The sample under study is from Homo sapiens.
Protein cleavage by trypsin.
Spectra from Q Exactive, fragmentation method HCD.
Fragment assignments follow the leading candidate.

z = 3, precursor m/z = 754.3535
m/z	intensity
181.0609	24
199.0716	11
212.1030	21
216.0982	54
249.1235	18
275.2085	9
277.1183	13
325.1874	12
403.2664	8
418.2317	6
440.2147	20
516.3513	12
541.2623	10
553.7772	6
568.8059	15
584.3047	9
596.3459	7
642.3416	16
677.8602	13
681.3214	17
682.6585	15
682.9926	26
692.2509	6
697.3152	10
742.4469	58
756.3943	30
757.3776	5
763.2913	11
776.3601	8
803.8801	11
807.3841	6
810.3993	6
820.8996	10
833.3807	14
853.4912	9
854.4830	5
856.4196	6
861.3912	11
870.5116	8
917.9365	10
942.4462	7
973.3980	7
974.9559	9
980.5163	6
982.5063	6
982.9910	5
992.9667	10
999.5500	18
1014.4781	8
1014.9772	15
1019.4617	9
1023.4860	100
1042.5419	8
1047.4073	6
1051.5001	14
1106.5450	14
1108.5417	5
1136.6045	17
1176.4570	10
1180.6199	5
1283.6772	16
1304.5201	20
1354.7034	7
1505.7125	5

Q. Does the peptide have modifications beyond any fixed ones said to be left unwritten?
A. Yes, modified as follows: trioxidation on C8.

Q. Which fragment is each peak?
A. 275.2085 = y(2), 403.2664 = y(3), 516.3513 = y(4), 742.4469 = y(6), 870.5116 = y(7), 999.5500 = y(8), 1136.6045 = y(9), 568.8059 = y(9)++, 1283.6772 = y(10), 642.3416 = y(10)++, 1354.7034 = y(11), 677.8602 = y(11)++, 1505.7125 = y(12), 803.8801 = y(13)++, 861.3912 = y(14)++, 917.9365 = y(15)++, 974.9559 = y(16)++, 1023.4860 = y(17)++, 682.6585 = y(17)+++, 216.0982 = b(2), 1014.4781 = y(17)-H2O++, 1014.9772 = y(17)-NH3++, 199.0716 = b(2)-NH3, 212.1030 = int. PN, 325.1874 = int. PNL, 440.2147 = int. PNLD, 541.2623 = int. PNLDT, 682.9926 = y(17)+++ isotope

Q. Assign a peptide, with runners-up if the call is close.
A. SQPNLDTC(+47.98)AFHEQPELQKK, probability 90%